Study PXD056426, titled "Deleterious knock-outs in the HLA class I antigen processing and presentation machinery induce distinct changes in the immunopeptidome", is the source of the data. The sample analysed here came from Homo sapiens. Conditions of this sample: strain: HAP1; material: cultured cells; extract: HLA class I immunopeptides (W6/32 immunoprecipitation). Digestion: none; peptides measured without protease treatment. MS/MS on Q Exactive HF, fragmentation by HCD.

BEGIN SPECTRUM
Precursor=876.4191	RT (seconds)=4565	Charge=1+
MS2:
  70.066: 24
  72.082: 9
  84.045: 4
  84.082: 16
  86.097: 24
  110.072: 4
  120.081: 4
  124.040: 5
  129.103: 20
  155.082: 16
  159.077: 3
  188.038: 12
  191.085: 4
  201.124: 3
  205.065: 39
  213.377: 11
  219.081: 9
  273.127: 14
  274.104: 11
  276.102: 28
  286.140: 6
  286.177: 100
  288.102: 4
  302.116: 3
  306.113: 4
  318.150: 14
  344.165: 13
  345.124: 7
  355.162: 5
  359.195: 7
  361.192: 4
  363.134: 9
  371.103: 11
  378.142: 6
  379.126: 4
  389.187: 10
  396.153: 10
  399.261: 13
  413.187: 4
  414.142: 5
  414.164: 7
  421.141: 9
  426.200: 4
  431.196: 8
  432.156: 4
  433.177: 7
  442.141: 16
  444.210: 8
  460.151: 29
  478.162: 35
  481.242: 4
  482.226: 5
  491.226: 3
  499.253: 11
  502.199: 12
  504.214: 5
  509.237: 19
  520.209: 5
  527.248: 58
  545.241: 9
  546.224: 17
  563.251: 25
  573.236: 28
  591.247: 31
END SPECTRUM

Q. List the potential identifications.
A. GM[Oxidation]ASDIPGL
Chance of being right: 99%
Not ruled out: none

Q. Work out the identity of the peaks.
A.
  286.177 y3 +PGL
  399.261 y4 +I
  205.065 b2 +GM[Oxidation]
  276.102 b3 +A
  363.134 b4 +S
  478.162 b5 +D
  591.247 b6 +I
  345.124 b4-H2O
  414.164 b5-CH4SO
  460.151 b5-H2O
  527.248 b6-CH4SO
  573.236 b6-H2O
  563.251 a6
  155.082 internal-PG
  159.077 internal-AS
  191.085 internal-M[Oxidation]A-CO
  219.081 internal-M[Oxidation]A
  274.104 internal-ASD
  288.102 internal-M[Oxidation]AS-H2O
  306.113 internal-M[Oxidation]AS
  421.141 internal-M[Oxidation]ASD
  70.066 Imm-P
  86.097 Imm-L/I

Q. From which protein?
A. Golgi-specific brefeldin A-resistance guanine nucleotide exchange factor 1 (GBF1, Q92538), residues 637 to 645.

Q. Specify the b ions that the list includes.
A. b2, b3, b4, b5 and b6.

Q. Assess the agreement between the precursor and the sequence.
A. Taking 876.4131 as the calculated m/z, the error equals +6.8 ppm.